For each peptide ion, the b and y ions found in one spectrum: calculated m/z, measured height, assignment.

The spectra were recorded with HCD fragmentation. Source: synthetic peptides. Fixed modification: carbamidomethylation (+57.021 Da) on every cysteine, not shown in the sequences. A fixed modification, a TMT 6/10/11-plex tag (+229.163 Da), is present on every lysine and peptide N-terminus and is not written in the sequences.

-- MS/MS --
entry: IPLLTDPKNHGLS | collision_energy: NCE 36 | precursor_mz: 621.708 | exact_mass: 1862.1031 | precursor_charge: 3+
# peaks
* 110.071	3701 <imm. H>
* 276.155	100 <y3>
* 343.254	9999 <b1>
* 413.214	1700 <y4>
* 440.307	300 <b2>
* 491.288	8900 <y7²⁺>
* 527.257	500 <y5>
* 548.801	300 <y8²⁺>
* 553.391	4699 <b3>
* 599.325	300 <y9²⁺>
* 655.867	200 <y10²⁺>
* 666.475	2300 <b4>
* 668.934	1899 <b8²⁺>
* 725.955	5200 <b9²⁺>
* 760.935	1700 <y12²⁺>
* 767.523	600 <b5>
* 794.485	400 <b10²⁺>
* 882.550	7001 <b6>
* 981.568	1300 <y7>
* 1096.595	300 <y8>
* 1197.642	100 <y9>

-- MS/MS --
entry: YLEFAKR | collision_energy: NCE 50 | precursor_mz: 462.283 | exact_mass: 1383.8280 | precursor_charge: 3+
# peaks
* 175.119	7797 <y1>
* 375.745	400 <y4²⁺>
* 393.234	9999 <b1>
* 440.266	100 <y5²⁺>
* 496.808	100 <y6²⁺>
* 506.318	3798 <b2>
* 635.360	3899 <b3>
* 750.482	200 <y4>
* 782.429	600 <b4>
* 853.466	100 <b5>
* 879.525	100 <y5>
* 992.609	100 <y6>

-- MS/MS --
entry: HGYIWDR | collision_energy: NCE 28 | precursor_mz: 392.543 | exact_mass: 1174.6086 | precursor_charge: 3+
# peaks
* 175.119	5200 <y1>
* 184.118	3899 <b1²⁺>
* 212.629	1899 <b2²⁺>
* 238.616	400 <y3²⁺>
* 290.146	2199 <y2>
* 294.161	2800 <b3²⁺>
* 295.158	1000 <y4²⁺>
* 350.703	200 <b4²⁺>
* 367.229	1700 <b1>
* 424.251	5297 <b2>
* 476.225	9999 <y3>
* 501.256	100 <b6²⁺>
* 587.314	5097 <b3>
* 589.309	3401 <y4>
* 700.398	500 <b4>
* 752.373	300 <y5>
* 809.394	200 <y6>

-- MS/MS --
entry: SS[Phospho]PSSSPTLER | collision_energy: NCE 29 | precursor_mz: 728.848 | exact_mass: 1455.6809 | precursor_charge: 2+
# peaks
* 175.119	2500 <y1>
* 304.162	300 <y2>
* 317.202	900 <b1>
* 417.246	200 <y3>
* 484.201	3999 <b2>
* 615.346	900 <y5>
* 668.285	300 <b4>
* 702.378	800 <y6>
* 789.410	700 <y7>
* 973.495	9999 <y9>
* 1282.577	500 <b10>

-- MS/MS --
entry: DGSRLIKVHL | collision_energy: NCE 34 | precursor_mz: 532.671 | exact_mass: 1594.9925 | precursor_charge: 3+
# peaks
* 132.102	303 <y1>
* 269.161	2727 <y2>
* 323.180	1515 <b4²⁺>
* 345.197	7880 <b1>
* 368.229	606 <y3>
* 614.893	606 <b7²⁺>
* 626.409	9999 <y9²⁺>
* 725.487	606 <y4>
* 838.571	303 <y5>
* 951.655	303 <y6>

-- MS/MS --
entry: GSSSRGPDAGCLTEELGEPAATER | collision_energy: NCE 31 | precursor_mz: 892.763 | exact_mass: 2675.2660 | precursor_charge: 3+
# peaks
* 175.119	1538 <y1>
* 352.698	769 <b5²⁺>
* 381.209	256 <b6²⁺>
* 476.246	256 <y4>
* 487.249	9999 <b8²⁺>
* 522.767	256 <b9²⁺>
* 551.278	256 <b10²⁺>
* 631.293	769 <b11²⁺>
* 644.336	3589 <y6>
* 687.835	1025 <b12²⁺>
* 738.359	1025 <b13²⁺>
* 773.379	513 <y7>
* 802.880	2051 <b14²⁺>
* 830.400	2563 <y8>
* 867.402	3845 <b15²⁺>
* 923.944	2307 <b16²⁺>
* 943.484	1794 <y9>
* 952.455	1282 <b17²⁺>
* 973.490	513 <b8>
* 1016.976	5639 <b18²⁺>
* 1065.502	256 <b19²⁺>
* 1072.527	1282 <y10>
* 1101.021	769 <b20²⁺>
* 1101.549	513 <b10>
* 1136.539	513 <b21²⁺>
* 1201.570	769 <y11>
* 1251.584	1282 <b23²⁺>
* 1261.579	1794 <b11>
* 1302.617	1282 <y12>
* 1415.701	256 <y13>
* 1703.791	1794 <y16>

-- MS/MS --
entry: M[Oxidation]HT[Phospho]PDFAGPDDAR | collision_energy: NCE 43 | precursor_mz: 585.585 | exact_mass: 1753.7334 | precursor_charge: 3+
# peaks
* 175.119	2800 <y1>
* 181.095	400 <y3²⁺>
* 246.156	9999 <y2>
* 257.636	500 <b2²⁺>
* 287.135	500 <y5²⁺>
* 315.646	100 <y6²⁺>
* 348.143	500 <b3²⁺>
* 361.183	2099 <y3>
* 377.206	1400 <b1>
* 454.183	800 <b5²⁺>
* 476.210	600 <y4>
* 514.265	1100 <b2>
* 573.263	1000 <y5>
* 630.284	2900 <y6>
* 701.321	1999 <y7>
* 848.390	1400 <y8>
* 963.417	400 <y9>
* 1060.469	200 <y10>

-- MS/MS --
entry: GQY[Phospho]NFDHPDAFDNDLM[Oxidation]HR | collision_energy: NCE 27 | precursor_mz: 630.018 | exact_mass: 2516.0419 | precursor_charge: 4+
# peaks
* 175.119	1300 <y1>
* 286.652	3401 <y4²⁺>
* 312.178	2199 <y2>
* 344.166	1500 <y5²⁺>
* 401.187	6298 <y6²⁺>
* 415.250	400 <b2>
* 449.531	700 <y11³⁺>
* 458.701	700 <y7²⁺>
* 459.213	5800 <y3>
* 495.218	3000 <y12³⁺>
* 533.560	500 <y13³⁺>
* 567.753	700 <y9²⁺>
* 572.297	2099 <y4>
* 586.242	4799 <b7²⁺>
* 673.793	6899 <y11²⁺>
* 687.324	1600 <y5>
* 692.282	1899 <b9²⁺>
* 727.801	6098 <b10²⁺>
* 742.323	800 <y12²⁺>
* 772.323	1100 <b4>
* 799.836	700 <y13²⁺>
* 801.335	5600 <b11²⁺>
* 858.848	9999 <b12²⁺>
* 915.870	2099 <b13²⁺>
* 916.394	1999 <y7>
* 973.383	6699 <b14²⁺>
* 1029.925	800 <b15²⁺>
* 1034.418	1999 <b6>

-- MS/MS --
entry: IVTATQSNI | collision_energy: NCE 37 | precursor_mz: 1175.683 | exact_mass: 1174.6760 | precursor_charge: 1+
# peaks
* 246.145	100 <y2>
* 333.177	100 <y3>
* 343.254	9999 <b1>
* 442.323	6801 <b2>
* 543.370	6098 <b3>
* 614.407	3899 <b4>
* 715.455	2099 <b5>
* 843.514	1000 <b6>
* 930.546	400 <b7>
* 1044.589	200 <b8>

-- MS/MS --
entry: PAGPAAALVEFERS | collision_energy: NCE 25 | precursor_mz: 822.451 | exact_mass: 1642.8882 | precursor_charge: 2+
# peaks
* 262.151	6601 <y2>
* 398.260	9999 <b2>
* 455.282	9701 <b3>
* 538.262	8197 <y4>
* 623.371	1800 <b5>
* 694.409	2700 <b6>
* 769.930	9398 <b13²⁺>
* 878.530	2900 <b8>
* 950.494	1200 <y8>
* 977.598	2400 <b9>
* 1106.641	3601 <b10>
* 1189.621	2700 <y11>
* 1246.643	4199 <y12>

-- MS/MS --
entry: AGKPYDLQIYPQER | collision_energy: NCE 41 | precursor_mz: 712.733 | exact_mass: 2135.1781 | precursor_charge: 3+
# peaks
* 175.119	3798 <y1>
* 265.140	100 <y4²⁺>
* 301.207	1300 <b1>
* 304.162	500 <y2>
* 358.247	1700 <b3²⁺>
* 406.773	100 <b4²⁺>
* 432.220	200 <y3>
* 488.305	600 <b5²⁺>
* 529.273	3200 <y4>
* 545.818	9999 <b6²⁺>
* 602.361	2099 <b7²⁺>
* 666.390	5000 <b8²⁺>
* 692.336	1700 <y5>
* 715.487	500 <b3>
* 722.932	800 <b9²⁺>
* 804.464	200 <b10²⁺>
* 805.420	1000 <y6>
* 918.496	200 <y13²⁺>
* 933.479	1400 <y7>
* 981.540	100 <b13²⁺>
* 1046.563	3000 <y8>
* 1090.630	500 <b6>
* 1161.590	500 <y9>
* 1203.714	200 <b7>
* 1324.653	200 <y10>
* 1331.772	100 <b8>
* 1421.706	1300 <y11>

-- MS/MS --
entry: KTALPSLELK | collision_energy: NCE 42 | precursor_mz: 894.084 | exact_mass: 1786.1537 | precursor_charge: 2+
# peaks
* 376.276	9198 <y1>
* 489.360	6098 <y2>
* 528.845	1300 <b6²⁺>
* 585.387	800 <b7²⁺>
* 587.428	8500 <b1>
* 618.402	2099 <y3>
* 649.908	500 <b8²⁺>
* 688.476	6498 <b2>
* 759.513	9999 <b3>
* 818.518	800 <y5>
* 872.597	7797 <b4>
* 915.571	7699 <y6>
* 1056.682	1000 <b6>
* 1099.692	600 <y8>
* 1169.766	700 <b7>
* 1200.740	800 <y9>
* 1298.808	1200 <b8>

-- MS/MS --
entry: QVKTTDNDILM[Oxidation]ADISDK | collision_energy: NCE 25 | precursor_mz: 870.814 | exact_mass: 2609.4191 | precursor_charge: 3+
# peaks
* 376.276	5000 <y1>
* 566.342	5000 <b6²⁺>
* 680.877	9999 <b8²⁺>
* 737.419	5000 <b9²⁺>
* 793.961	5000 <b10²⁺>
* 960.511	5000 <b13²⁺>